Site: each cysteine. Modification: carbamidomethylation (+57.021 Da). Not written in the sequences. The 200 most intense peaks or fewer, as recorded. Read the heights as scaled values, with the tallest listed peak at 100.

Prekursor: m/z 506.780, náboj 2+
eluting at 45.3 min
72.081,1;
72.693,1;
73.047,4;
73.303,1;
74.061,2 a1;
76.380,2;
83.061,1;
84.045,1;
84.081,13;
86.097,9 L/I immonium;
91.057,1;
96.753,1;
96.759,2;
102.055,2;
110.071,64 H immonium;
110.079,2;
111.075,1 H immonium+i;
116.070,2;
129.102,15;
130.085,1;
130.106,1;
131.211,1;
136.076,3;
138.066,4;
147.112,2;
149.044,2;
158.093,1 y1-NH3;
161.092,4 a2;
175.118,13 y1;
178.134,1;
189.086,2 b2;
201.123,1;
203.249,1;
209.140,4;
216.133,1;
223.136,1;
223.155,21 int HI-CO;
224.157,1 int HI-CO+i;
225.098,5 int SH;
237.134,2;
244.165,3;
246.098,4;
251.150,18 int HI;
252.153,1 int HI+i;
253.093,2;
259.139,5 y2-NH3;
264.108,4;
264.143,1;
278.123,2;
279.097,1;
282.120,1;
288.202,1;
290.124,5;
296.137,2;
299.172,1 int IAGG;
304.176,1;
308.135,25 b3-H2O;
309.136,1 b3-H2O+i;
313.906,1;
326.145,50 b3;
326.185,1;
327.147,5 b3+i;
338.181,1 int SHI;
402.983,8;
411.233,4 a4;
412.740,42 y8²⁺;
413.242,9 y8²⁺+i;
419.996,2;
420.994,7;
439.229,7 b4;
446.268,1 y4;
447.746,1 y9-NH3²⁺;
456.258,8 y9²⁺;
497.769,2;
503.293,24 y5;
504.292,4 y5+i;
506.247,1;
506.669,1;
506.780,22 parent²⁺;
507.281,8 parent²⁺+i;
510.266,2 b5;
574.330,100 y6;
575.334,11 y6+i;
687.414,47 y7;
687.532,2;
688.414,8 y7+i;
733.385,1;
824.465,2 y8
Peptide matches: {"TSHIAGGITR": "99%"}
Modified residues: none; Chemical formula: C42H73N15O14; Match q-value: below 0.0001; Precursor neutral mass: 1011.545 Da; Order taken from the database: G7-T9

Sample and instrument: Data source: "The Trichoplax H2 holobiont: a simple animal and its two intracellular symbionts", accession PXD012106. Taxon: Trichoplax sp. H2. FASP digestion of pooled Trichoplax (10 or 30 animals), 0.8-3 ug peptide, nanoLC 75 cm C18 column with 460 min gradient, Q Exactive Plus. Sample conditions: material: whole animals. Enzyme used for proteolysis: trypsin. Fragmentation | HCD.